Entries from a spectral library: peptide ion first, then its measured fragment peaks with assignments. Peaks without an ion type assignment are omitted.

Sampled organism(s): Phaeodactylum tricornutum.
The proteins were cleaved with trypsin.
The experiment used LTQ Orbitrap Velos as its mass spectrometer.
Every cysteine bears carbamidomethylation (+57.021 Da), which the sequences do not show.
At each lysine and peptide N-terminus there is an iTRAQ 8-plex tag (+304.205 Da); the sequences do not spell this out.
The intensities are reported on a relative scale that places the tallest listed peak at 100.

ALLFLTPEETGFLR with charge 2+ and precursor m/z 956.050
112.087		4 (imm. R-NH3)
158.092		6 (y1-NH3)
175.119		36 (y1)
199.108		5 (int TP)
227.103		11 (int PE)
227.175		3 (int LL)
233.164		7 (int LF-CO)
259.092		3 (int EE)
261.160		8 (int LF)
271.176		8 (y2-NH3)
288.203		5 (y2)
306.144		6 (int TGF)
328.149		3 (int TPE)
348.251		9 (a1)
356.145		14 (int PEE)
374.244		5 (int LLF)
376.246		100 (b1)
457.193		8 (int TPEE)
461.335		14 (a2)
489.330		50 (b2)
492.293		8 (y4)
514.211		4 (int PEETG)
574.417		7 (a3)
576.315		4 (y5-NH3)
593.339		21 (y5)
602.414		27 (b3)
661.282		5 (int PEETGF)
721.491		5 (a4)
722.384		13 (y6)
749.482		14 (b4)
862.579		4 (b5)
931.453		9 (y8-NH3)
945.611		3 (b6-H2O)
948.476		27 (y8)
963.618		2 (b6)
1032.512		2 (y9-NH3)
1049.525		10 (y9)
1162.611		14 (y10)
1309.676		22 (y11)
1422.760		15 (y12)
1535.842		12 (y13)
Reliability: 0.99

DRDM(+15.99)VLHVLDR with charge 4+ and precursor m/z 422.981
110.071		70 (imm. H)
112.086		1 (imm. R-NH3)
175.119		21 (y1)
185.165		3 (int VL-CO)
213.158		2 (int VL)
251.652		3 (y4^2)
273.119		4 (y2-NH3)
288.670		2 (b2^2)
290.146		8 (y2)
305.210		6 (whole tag)
320.182		17 (y5^2)
346.185		9 (b3^2)
396.542		17 (b7^3)
403.230		69 (y3)
406.981		100 (prec-CH4SO^4)
407.232		69 (prec-CH4SO^4 iso1)
418.725		3 (prec-NH3^4)
418.979		3 (prec-NH3^4 iso1)
419.703		16 (b4^2)
420.239		5 (b1)
469.237		30 (b5^2)
502.298		65 (y4)
505.600		2 (b10^3)
525.780		53 (b6^2)
594.309		18 (b7^2)
639.356		17 (y5)
937.472		3 (b5)
986.548		3 (b6-CH4SO)
1050.546		4 (b6)
Reliability: 0.99

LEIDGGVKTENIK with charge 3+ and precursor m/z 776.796
305.209		65 (whole tag)
390.300		11 (a1)
418.294		100 (b1)
451.313		92 (y1)
454.764		17 (y5^2)
519.342		7 (a2)
547.334		59 (b2)
660.419		24 (b3)
670.915		16 (y6^2)
678.443		22 (y3)
710.927		20 (b8^2)
752.448		7 (b9-H2O^2)
761.455		11 (b9^2)
770.797		19 (prec-H2O^3)
789.481		11 (y4-H2O)
807.489		14 (y4)
825.976		13 (b10^2)
834.989		15 (y10^2)
883.000		24 (b11^2)
889.487		20 (b6)
891.527		16 (y11^2)
908.535		30 (y5)
939.539		17 (b12^2)
947.041		7 (y12-H2O^2)
956.052		47 (y12^2)
988.561		21 (b7)
Reliability: 0.99